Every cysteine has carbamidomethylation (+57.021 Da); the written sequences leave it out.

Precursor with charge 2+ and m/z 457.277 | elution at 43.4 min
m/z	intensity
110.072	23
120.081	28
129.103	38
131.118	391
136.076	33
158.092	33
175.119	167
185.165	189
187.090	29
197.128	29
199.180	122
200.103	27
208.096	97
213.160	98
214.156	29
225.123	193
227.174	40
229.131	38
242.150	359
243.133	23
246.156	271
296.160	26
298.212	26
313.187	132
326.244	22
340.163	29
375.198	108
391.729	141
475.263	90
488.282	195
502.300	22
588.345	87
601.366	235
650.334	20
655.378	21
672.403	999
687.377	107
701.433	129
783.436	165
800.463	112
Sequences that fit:
1. LQALLEAR (99%)
PTMs: none; Formula: C40H72N12O12; Explained intensity: 70%; Bond coverage: 7 of 7; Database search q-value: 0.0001; Protein's organism: Mus musculus
Peak labels:
y_1-NH3	158.09
y_1	175.12
int(LL-CO)	199.18
int(QA)	200.10
a_2	214.16
b_2-NH3	225.12
int(LL)	227.17
y_2-NH3	229.13
b_2	242.15
int(LE)	243.13
y_2	246.16
b_3-NH3	296.16
int(ALL)	298.21
b_3	313.19
y_3	375.20
y_7-H2O²⁺	391.73
y_4	488.28
y_5	601.37
y_6-NH3	655.38
y_6	672.40
y_7-NH3	783.44
y_7	800.46

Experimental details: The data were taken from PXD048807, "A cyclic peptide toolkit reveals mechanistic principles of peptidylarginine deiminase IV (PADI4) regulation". Species of origin: Mus musculus. Recorded for this sample: strain: E14 mouse embryonic stem cells; material: cell lysate; genotype: stable expression of human PADI4; extract: cyclic peptide pull-down. Proteins were cut into peptides with trypsin. Setup: Q Exactive, HCD.